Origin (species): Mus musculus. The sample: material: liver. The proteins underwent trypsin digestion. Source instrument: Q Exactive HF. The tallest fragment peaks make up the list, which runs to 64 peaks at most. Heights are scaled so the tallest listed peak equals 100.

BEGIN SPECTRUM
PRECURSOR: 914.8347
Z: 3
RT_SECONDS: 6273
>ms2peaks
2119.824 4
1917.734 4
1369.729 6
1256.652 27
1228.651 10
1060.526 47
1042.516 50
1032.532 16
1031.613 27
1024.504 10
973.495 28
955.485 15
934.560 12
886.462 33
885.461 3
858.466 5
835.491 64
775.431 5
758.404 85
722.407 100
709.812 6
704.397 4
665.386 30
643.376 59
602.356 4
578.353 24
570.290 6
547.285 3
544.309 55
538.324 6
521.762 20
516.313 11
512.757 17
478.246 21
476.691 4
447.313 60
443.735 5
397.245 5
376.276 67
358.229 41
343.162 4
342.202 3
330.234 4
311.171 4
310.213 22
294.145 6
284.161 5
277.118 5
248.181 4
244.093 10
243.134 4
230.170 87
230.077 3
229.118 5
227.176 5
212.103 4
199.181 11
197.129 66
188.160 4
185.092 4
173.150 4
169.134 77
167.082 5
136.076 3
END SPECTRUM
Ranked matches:
1. (+229.16)-QWVDQSSPVLLDNPVLGSMAK(+229.16) | 99%
Bond coverage: 17 of 20
Assignments:
m/z 167.082: internal-SP-H2O
m/z 169.134: internal-PV-CO
m/z 185.092: internal-SP
m/z 197.129: internal-PV
m/z 199.181: internal-LL-CO
m/z 212.103: internal-NP
m/z 227.176: internal-LL
m/z 229.118: internal-LD
m/z 230.077: internal-DN
m/z 230.170: whole tag
m/z 244.093: internal-DQ
m/z 284.161: internal-SPV
m/z 310.213: internal-PVL
m/z 311.171: internal-NPV
m/z 330.234: a1
m/z 342.202: internal-LLD
m/z 343.162: internal-VDQ
m/z 358.229: b1
m/z 376.276: y1
m/z 397.245: internal-SPVL
m/z 447.313: y2
m/z 516.313: y8²⁺
m/z 538.324: internal-PVLLD
m/z 544.309: b2
m/z 578.353: y3
m/z 643.376: b3
m/z 665.386: y4
m/z 704.397: y5-H2O
m/z 722.407: y5
m/z 758.404: b4
m/z 835.491: y6
m/z 858.466: a5
m/z 886.462: b5
m/z 934.560: y7
m/z 955.485: b6-H2O
m/z 973.495: b6
m/z 1031.613: y8
m/z 1032.532: a7
m/z 1042.516: b7-H2O
m/z 1060.526: b7
m/z 1228.651: a9
m/z 1256.652: b9
m/z 1369.729: b10